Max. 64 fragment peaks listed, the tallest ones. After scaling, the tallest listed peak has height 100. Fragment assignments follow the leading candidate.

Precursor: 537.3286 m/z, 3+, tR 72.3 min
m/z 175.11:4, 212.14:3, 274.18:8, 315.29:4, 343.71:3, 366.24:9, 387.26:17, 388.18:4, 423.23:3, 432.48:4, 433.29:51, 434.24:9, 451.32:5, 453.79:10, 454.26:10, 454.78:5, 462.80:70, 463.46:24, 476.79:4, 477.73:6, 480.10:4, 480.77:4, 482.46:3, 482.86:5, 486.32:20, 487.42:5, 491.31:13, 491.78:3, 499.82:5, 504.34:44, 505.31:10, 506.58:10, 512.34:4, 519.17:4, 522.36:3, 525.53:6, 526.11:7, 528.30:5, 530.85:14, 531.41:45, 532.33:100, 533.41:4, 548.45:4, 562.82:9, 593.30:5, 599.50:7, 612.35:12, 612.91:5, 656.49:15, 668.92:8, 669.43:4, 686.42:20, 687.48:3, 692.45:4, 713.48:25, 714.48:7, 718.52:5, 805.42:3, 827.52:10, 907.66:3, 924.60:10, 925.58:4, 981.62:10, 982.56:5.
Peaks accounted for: 175.11 [y1 +R], 274.18 [y2 +V], 387.26 [y3 +L], 486.32 [y4 +V], 599.50 [y5 +L], 656.49 [y6 +G], 713.48 [y7 +G], 827.52 [y8 +N], 924.60 [y9 +P], 462.80 [y9²⁺], 981.62 [y10 +G], 491.31 [y10²⁺], 433.29 [b2 +(+304.21)-GA], 532.33 [b3 +V], 686.42 [b5 +PG], 477.73 [b8²⁺ +PNG], 506.58 [b9²⁺ +G], 562.82 [b10²⁺ +L], 612.35 [b11²⁺ +V], 668.92 [b12²⁺ +L], 718.52 [b13²⁺ +V], 504.34 [a3], 531.41 [precursor-H2O³⁺], 388.18 [y3+i], 434.24 [b2+i], 487.42 [y4+i], 533.41 [b3+i], 687.48 [b5+i], 714.48 [y7+i], 925.58 [y9+i], 982.56 [y10+i]
Putative peptide: (+304.21)-GAVPGPNGGLVLVR
Probability: 99%
Chemical formula: C66[13C]7H125N19[15N]2O19 | Mass error: +0.2 ppm | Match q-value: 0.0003 | Measured neutral mass: 1608.964 Da

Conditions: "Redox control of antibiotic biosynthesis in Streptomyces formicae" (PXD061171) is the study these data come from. Taxonomy: Streptomyces formicae. Conditions of this sample: material: whole-cell biomass; medium: SFM agar; time: 5 days growth. The protease here was trypsin. The measurements used Orbitrap Eclipse as the mass spectrometer and CID for fragmentation. Fragments were measured at unit resolution, so match them within 0.5 m/z.